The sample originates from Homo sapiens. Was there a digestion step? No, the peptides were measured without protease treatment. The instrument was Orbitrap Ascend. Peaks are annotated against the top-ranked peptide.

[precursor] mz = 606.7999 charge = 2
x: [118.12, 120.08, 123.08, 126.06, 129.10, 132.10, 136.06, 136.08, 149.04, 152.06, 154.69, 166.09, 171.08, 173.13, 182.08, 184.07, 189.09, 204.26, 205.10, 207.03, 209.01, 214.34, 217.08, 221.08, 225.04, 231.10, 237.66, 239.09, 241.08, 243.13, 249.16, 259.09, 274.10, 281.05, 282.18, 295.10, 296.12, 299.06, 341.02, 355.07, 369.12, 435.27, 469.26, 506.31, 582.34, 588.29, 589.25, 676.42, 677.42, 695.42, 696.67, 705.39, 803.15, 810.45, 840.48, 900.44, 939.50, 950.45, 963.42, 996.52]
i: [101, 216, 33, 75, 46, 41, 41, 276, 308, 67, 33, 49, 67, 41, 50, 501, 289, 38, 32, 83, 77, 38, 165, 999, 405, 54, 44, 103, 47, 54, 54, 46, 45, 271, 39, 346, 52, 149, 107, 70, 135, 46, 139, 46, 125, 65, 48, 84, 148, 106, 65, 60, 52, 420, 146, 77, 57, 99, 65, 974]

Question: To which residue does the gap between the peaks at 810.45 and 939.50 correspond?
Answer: A residue mass of 129.04, that of glutamate (E), matches the observed gap of 129.05.

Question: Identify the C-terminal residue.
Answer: Phenylalanine (F)

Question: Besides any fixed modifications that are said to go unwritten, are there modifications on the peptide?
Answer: No, none.

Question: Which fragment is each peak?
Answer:
y1 166.09
y3 469.26
y4 582.34
y5 695.42
y6 810.45
y7 939.50
y8 996.52
b2 217.08
b3 274.10
b8 900.44
a2 189.09
imm. F 120.08

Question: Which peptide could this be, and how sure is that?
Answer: SEGEDLIRFF 99%